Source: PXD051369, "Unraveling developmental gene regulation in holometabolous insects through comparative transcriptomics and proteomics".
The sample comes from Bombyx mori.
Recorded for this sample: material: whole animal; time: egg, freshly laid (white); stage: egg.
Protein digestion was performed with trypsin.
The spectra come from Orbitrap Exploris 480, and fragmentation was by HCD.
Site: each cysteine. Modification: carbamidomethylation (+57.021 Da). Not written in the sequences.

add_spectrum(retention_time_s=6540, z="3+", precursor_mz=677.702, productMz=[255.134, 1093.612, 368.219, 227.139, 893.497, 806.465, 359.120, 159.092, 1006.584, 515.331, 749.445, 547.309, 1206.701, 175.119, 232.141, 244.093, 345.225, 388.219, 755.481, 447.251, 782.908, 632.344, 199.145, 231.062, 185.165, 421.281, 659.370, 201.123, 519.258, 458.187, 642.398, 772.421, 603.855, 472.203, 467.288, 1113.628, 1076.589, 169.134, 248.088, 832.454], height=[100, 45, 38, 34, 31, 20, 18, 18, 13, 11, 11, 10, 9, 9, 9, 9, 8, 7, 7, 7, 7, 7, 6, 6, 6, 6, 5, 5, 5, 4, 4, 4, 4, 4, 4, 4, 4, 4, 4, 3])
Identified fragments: y1 175.119, y2 232.141, y3 345.225, y5 515.331, y7 749.445, y8 806.465, y9 893.497, y9++ 447.251, y10 1006.584, y11 1093.612, y11++ 547.309, y12 1206.701, y12++ 603.855, y15++ 782.908, b2 255.134, b3 368.219, b4 467.288, y11-NH3 1076.589, y13-NH3++ 659.370, a2 227.139, int IS 201.123, int DD 231.062, int DQ 244.093, int DDQ 359.120, int VDDQ 458.187, int DDQI 472.203
Candidates, best first:
1. (+26.02)-IDLVDDQISLSGPHGIIGR | 90%
Calculated mass: 2030.0797 Da
Explained intensity: 84%
Bond coverage: 13 of 18
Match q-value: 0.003
Order not shown by the fragments: I1-D2, D5-Q7, P13-H14, G15-I16